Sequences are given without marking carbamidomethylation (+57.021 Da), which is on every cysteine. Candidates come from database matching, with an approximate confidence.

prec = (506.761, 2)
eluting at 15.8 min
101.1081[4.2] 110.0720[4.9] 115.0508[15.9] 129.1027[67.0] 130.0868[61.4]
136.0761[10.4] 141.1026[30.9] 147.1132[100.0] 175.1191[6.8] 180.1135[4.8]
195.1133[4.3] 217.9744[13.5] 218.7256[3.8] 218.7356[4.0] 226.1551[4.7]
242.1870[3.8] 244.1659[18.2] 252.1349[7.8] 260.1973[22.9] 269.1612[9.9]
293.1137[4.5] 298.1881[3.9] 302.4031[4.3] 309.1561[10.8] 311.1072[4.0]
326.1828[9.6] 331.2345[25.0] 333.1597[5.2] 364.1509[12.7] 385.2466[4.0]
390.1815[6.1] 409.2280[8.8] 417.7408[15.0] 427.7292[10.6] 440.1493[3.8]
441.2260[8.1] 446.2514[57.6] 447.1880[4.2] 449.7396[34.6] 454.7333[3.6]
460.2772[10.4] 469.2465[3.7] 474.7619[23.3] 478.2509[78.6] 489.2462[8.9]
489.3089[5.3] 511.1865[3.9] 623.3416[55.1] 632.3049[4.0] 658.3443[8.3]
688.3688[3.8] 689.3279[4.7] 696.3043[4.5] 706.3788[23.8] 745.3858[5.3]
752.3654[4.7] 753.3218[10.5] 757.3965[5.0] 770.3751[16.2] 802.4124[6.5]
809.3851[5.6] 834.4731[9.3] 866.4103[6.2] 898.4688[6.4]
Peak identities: 101.1081 -> Imm-K, 129.1027 -> y1-H2O, 130.0868 -> y1-NH3, 136.0761 -> Imm-Y, 147.1132 -> y1, 242.1870 -> y2-H2O, 260.1973 -> y2, 326.1828 -> b2-CH4SO, 331.2345 -> y3, 364.1509 -> int(YEA), 390.1815 -> b2, 440.1493 -> int(M[Oxidation]YE), 460.2772 -> y4, 474.7619 -> prec-CH4SO^2, 489.2462 -> b3-CH4SO, 511.1865 -> int(M[Oxidation]YEA), 623.3416 -> y5, 689.3279 -> b5-CH4SO, 706.3788 -> y6-CH4SO, 752.3654 -> y6-H2O, 753.3218 -> b5, 770.3751 -> y6, 802.4124 -> b6-CH4SO, 866.4103 -> b6
Plausible peptides:
  K[GG]M[Oxidation]YEALK, probability 99%
Modified residues: a diglycine remnant of ubiquitin on K1 and oxidation on M2 | Matched intensity: 53% | From protein: Fanconi anemia group C protein (FANCC, Q00597) | Protein's organism: Homo sapiens

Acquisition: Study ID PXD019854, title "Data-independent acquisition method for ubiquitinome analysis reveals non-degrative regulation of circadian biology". Species of origin: Homo sapiens. Recorded for this sample: strain: U2OS; material: cells; treatment: MG132 (proteasome inhibitor); dose: 10 µM; time: 4 h; medium: DMEM with 10% fetal bovine serum; extract: diGly (K-ε-GG) antibody enrichment; fraction: pool P1. Enzyme: trypsin. Run on Q Exactive, fragmented with HCD.